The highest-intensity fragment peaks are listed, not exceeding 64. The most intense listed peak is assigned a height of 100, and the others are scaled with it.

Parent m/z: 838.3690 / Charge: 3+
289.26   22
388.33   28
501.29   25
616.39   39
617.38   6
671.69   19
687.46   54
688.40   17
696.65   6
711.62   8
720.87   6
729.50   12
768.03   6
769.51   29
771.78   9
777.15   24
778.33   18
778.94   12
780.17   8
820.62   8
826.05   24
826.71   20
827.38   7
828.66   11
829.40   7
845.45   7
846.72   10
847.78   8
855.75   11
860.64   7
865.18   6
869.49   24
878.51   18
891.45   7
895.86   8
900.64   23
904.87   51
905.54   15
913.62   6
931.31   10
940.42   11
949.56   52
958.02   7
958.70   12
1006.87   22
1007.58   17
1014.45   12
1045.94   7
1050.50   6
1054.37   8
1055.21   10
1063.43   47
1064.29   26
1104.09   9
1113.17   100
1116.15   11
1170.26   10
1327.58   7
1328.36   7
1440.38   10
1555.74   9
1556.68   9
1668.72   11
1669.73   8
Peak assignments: y2 = 289.26 | y3 = 388.33 | y4 = 501.29 | y5 = 616.39 | y6 = 687.46 | y8 = 845.45 | y9 = 958.70 | b16 = 1327.58 | b17^2 = 720.87 | b18 = 1555.74 | b19 = 1668.72 | b20^2 = 878.51 | b22^2 = 949.56 | b23^2 = 1006.87 | b24^2 = 1063.43 | b25^2 = 1113.17 | b26^2 = 1170.26 | y18-98^2 = 855.75 | b18-98^2 = 729.50 | b18-18^2 = 769.51 | b19-18^2 = 826.05 | b20-98^2 = 829.40 | b20-18^2 = 869.49 | b21-98^2 = 865.18 | b22-98^2 = 900.64 | b22-18^2 = 940.42 | b23-98^2 = 958.02 | b24-98^2 = 1014.45 | b24-18^2 = 1054.37 | b25-18^2 = 1104.09 | y18^2 or b21-18^2 = 904.87 | y5 13C = 617.38 | y6 13C = 688.40 | b18 13C = 1556.68 | b19 13C = 1669.73
Interpretation: GGVGGSGSM[Oxidation]GPAGS[Phospho]GDLDISAADIVNR - moderate or GGVGGS[Phospho]GSM[Oxidation]GPAGSGDLDISAADIVNR - very weak or GGVGGSGS[Phospho]M[Oxidation]GPAGSGDLDISAADIVNR - very weak
Observed mass: 2512.085 Da

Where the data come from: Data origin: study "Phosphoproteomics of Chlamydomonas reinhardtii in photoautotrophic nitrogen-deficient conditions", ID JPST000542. Sample details: organism: Chlamydomonas reinhardtii; material: cells; genotype: wild type; medium: photoautotrophic, nitrogen-deficient, air with 5% CO2. The proteins were cleaved with trypsin. Acquired on LTQ Orbitrap. Fragment m/z values are accurate only to about 0.5.